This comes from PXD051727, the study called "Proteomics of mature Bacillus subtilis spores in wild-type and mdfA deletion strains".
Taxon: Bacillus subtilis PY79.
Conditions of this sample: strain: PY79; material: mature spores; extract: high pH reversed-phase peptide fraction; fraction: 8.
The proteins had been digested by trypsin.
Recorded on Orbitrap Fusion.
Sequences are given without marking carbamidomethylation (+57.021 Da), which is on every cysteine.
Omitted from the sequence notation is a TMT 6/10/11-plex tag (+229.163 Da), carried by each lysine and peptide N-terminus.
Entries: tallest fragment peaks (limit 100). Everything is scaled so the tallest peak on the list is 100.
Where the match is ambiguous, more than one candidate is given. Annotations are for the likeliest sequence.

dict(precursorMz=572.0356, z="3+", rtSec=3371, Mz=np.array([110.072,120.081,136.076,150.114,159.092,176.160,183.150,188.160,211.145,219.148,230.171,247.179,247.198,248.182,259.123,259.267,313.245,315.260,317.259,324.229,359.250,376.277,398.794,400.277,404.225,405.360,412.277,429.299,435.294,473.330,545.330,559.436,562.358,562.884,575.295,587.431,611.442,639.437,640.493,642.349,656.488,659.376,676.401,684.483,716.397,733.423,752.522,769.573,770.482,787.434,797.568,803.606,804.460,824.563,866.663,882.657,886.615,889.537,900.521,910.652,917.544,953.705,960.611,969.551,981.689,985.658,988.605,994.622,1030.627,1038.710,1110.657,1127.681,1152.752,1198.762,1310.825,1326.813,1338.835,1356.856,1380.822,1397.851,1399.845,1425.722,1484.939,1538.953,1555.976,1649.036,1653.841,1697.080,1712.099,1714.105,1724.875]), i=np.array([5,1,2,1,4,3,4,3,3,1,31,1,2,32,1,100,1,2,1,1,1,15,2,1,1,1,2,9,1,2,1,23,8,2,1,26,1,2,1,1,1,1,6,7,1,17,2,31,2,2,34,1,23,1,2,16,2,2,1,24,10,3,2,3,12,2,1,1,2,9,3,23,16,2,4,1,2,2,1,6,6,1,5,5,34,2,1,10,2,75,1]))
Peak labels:
376.277 → y1 +K
562.358 → y2 +W
676.401 → y3 +N
733.423 → y4 +G
804.460 → y5 +A
917.544 → y6 +I
1030.627 → y7 +I
1127.681 → y8 +P
587.431 → b1 +K
684.483 → b2 +P
797.568 → b3 +I
910.652 → b4 +I
981.689 → b5 +A
1038.710 → b6 +G
1152.752 → b7 +N
1338.835 → b8 +W
359.250 → y1-NH3
545.330 → y2-NH3
659.376 → y3-NH3
716.397 → y4-NH3
787.434 → y5-NH3
900.521 → y6-NH3
1110.657 → y8-NH3
559.436 → a1
656.488 → a2
769.573 → a3
882.657 → a4
1714.105 → prec
183.150 → int PI-CO
211.145 → int PI
324.229 → int PII
159.092 → immonium W
230.171 → whole tag
Candidate sequences:
  KPIIAGNWK (99%)
Modifications: only the fixed ones
Theoretical neutral mass: 1713.0910 Da
Explained intensity: 60%
Bond coverage: 8 of 8
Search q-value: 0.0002
From protein: Triosephosphate isomerase (tpiA, P27876)
Residues: 3-11
Organism: Bacillus subtilis
Order not shown by the fragments: none